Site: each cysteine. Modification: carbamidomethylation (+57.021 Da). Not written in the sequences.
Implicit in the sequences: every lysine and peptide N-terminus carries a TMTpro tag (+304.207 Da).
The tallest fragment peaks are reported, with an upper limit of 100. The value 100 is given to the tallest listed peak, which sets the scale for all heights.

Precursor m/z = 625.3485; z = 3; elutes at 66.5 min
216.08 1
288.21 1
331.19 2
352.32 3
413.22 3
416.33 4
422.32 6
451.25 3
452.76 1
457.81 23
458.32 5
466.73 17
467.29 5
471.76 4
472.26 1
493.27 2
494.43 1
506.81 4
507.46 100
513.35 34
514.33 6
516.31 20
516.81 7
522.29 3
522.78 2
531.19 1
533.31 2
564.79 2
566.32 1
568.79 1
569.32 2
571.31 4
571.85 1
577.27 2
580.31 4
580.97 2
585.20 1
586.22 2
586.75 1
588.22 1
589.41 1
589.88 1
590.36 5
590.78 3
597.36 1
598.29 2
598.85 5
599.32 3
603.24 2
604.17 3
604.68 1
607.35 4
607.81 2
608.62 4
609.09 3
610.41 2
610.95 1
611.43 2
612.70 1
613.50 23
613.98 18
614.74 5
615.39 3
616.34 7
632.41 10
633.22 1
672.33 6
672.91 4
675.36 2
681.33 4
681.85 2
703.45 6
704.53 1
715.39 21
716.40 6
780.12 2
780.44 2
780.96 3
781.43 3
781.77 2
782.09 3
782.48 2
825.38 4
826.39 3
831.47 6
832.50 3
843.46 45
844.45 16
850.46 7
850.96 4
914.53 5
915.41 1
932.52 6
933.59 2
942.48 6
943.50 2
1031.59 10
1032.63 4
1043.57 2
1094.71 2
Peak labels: y3 +QLR 416.33 | y4 +P 513.35 | y6 +SD 715.39 | y7 +Q 843.46 | y7^2 422.32 | y8 +V 942.48 | y8^2 471.76 | y9^2 +T 522.29 | b3 +DLV 632.41 | b4 +A 703.45 | b5 +Q 831.47 | b6 +T 932.52 | b6^2 466.73 | b7 +V 1031.59 | b7^2 516.31 | b8^2 +Q 580.31 | b10^2 +SD 681.33 | b13^2 +PQL 850.46 | b6-H2O 914.53 | b7-H2O^2 507.46 | y4 isotope 514.33 | b3 isotope 633.22 | b4 isotope 704.53 | y6 isotope 716.40 | b5 isotope 832.50 | y7 isotope 844.45 | b6-H2O isotope 915.41 | b6 isotope 933.59 | y8 isotope 943.50 | b7 isotope 1032.63
Top hit: DLVAQTVQSDPQLR, 0.99
PTMs: only the fixed ones
Precursor mass error: +0.4 ppm
Species: Streptomyces formicae
Measured neutral mass: 1873.024 Da

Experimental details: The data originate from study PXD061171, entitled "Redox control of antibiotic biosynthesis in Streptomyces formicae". organism=Streptomyces formicae. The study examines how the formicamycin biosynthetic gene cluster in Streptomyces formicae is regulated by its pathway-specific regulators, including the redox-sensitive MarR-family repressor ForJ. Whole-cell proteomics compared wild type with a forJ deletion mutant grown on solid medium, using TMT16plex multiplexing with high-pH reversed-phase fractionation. Recorded for this sample: material: whole-cell biomass; medium: SFM agar; time: 5 days growth. Enzyme: trypsin. Fragment spectra were generated by CID and measured on Orbitrap Eclipse. Low-resolution MS/MS; allow 0.5 m/z on fragment masses.